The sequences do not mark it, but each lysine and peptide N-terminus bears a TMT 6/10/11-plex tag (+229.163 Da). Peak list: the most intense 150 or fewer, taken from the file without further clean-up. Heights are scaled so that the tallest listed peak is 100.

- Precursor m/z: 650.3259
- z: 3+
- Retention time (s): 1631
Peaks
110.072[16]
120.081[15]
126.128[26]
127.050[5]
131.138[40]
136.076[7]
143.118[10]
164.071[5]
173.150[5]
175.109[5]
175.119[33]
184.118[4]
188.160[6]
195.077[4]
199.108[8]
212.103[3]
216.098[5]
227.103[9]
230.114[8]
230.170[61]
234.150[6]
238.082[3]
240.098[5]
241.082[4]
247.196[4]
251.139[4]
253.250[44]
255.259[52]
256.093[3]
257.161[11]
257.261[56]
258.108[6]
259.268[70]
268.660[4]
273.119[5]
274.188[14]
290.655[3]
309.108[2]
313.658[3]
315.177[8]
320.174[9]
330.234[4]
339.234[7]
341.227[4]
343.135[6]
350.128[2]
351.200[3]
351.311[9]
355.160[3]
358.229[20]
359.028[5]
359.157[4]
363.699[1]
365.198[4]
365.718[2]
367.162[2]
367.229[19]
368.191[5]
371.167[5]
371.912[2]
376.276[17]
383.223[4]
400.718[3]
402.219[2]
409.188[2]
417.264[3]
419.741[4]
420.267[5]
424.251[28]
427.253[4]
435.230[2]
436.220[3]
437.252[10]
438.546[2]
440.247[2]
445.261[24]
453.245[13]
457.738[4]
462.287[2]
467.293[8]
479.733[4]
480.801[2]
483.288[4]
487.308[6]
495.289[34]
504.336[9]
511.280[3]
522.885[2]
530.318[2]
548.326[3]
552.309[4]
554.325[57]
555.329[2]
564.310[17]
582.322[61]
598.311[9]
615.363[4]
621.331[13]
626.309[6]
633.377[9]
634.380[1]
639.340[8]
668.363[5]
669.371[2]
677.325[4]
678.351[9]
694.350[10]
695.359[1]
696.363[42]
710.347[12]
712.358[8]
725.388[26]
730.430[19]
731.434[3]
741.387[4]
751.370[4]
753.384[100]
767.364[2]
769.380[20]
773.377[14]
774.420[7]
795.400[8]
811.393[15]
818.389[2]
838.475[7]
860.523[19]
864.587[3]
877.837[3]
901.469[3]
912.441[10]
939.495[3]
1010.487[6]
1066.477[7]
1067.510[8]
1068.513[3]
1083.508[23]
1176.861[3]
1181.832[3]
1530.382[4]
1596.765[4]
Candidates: no peptide assigned
Measured neutral mass: 1947.956 Da

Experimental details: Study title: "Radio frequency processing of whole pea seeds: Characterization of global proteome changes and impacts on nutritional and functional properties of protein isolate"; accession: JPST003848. The sample is from Lathyrus oleraceus subsp. oleraceus. The sample: material: seed protein isolate. Enzyme: trypsin. The measurements were made on Q Exactive.